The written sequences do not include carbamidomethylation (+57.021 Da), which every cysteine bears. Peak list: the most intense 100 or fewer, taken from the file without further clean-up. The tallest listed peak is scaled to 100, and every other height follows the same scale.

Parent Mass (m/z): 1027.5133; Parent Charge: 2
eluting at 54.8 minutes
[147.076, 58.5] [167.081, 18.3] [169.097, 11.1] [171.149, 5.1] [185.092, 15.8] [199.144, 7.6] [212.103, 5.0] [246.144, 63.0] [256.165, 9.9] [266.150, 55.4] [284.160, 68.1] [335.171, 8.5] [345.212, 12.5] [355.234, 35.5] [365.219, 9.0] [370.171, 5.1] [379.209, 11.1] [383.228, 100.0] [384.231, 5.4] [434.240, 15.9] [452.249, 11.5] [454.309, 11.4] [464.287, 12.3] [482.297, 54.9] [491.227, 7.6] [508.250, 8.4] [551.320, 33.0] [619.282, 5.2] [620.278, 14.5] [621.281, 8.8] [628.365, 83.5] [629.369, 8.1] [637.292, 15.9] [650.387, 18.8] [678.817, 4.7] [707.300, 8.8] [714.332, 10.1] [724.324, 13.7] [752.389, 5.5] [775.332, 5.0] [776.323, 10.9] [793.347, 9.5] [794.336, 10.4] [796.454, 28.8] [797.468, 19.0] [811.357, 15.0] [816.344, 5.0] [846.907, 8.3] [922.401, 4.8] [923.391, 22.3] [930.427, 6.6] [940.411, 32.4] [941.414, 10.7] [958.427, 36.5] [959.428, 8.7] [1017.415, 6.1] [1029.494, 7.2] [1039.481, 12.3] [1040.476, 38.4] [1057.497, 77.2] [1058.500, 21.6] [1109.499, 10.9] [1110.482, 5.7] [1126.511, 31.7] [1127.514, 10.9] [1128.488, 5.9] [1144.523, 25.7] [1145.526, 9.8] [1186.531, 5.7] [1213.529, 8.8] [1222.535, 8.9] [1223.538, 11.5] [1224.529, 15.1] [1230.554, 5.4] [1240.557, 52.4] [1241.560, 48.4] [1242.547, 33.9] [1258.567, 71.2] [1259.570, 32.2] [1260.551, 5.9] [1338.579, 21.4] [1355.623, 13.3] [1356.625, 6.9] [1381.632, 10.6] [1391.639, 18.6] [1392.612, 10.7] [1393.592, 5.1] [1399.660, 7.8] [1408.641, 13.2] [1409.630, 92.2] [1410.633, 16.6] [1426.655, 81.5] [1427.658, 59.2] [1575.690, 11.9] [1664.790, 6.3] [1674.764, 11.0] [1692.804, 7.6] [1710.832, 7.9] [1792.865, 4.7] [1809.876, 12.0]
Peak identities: {"147.076": "y1", "246.144": "y2", "345.212": "y3", "628.365": "y6", "796.454": "y8", "379.209": "b3", "508.250": "b4", "637.292": "b5", "724.324": "b6", "811.357": "b7", "958.427": "b8", "1057.497": "b9", "1144.523": "b10", "1258.567": "b11", "1355.623": "b12", "1426.655": "b13", "491.227": "b4-NH3", "619.282": "b5-H2O", "707.300": "b6-NH3", "793.347": "b7-H2O", "794.336": "b7-NH3", "940.411": "b8-H2O", "1039.481": "b9-H2O", "1126.511": "b10-H2O", "1240.557": "b11-H2O", "1408.641": "b13-H2O", "1409.630": "b13-NH3", "930.427": "a8", "1029.494": "a9", "167.081": "int(PS-H2O)", "169.097": "int(PA)", "171.149": "int(VV-CO)", "185.092": "int(PS)", "199.144": "int(VV)", "212.103": "int(NP)", "266.150": "int(PAP)", "284.160": "int(PSV)", "370.171": "int(SNPA)", "383.228": "int(PSVV)", "452.249": "int(PAPSV)", "482.297": "int(PSVVV)", "551.320": "int(PAPSVV)", "384.231": "int(PSVV) 13C", "629.369": "y6 13C", "941.414": "b8-H2O 13C", "959.428": "b8 13C", "1058.500": "b9 13C", "1127.514": "b10-H2O 13C", "1145.526": "b10 13C", "1241.560": "b11-H2O 13C", "1259.570": "b11 13C", "1356.625": "b12 13C", "1410.633": "b13-NH3 13C", "1427.658": "b13 13C"}
Proposed sequence: QLHEESSFVSNPAPSVVVQ
Reliability: 99%
Chemical formula: C90H140N24O31; Backbone bonds with an ion: 14 of 18; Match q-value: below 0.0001; Protein's organism: Sordaria macrospora; Precursor neutral mass: 2053.012 Da; Specificity: one end was not made by the enzyme

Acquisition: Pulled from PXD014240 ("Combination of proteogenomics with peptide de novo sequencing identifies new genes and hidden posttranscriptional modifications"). Organism(s): Sordaria macrospora. Sample conditions: strain: R19027 (wild type); genotype: wild type; genome: PRJNA391581; material: mycelium; time: 7 days; medium: BMM liquid medium; method: trypsin digestion, pH 8. Digested with trypsin.